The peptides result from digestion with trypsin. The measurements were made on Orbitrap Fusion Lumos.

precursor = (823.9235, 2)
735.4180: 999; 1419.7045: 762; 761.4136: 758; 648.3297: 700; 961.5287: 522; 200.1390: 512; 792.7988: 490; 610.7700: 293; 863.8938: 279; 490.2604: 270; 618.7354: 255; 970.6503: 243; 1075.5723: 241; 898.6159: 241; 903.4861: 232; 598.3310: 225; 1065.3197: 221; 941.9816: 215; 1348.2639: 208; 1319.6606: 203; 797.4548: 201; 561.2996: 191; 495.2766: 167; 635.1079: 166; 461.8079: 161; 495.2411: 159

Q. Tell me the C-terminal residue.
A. Lysine (K).

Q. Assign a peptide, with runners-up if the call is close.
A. {"NLTDQNSILSASQQK": "high"}

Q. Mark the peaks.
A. 200.1390 [a2]; 490.2604 [y4]; 561.2996 [y5]; 648.3297 [y6]; 761.4136 [y7]; 961.5287 [y9]; 1075.5723 [y10]; 1419.7045 [y13]

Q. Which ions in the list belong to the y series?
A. y4, y5, y6, y7, y9, y10 and y13.

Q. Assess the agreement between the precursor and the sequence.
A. m/z (calc) = 823.9208; error = +3.2 ppm.

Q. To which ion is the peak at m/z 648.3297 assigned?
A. The peak at m/z 648.3297 is y6: the last 6 residues (SASQQK), charge 1+.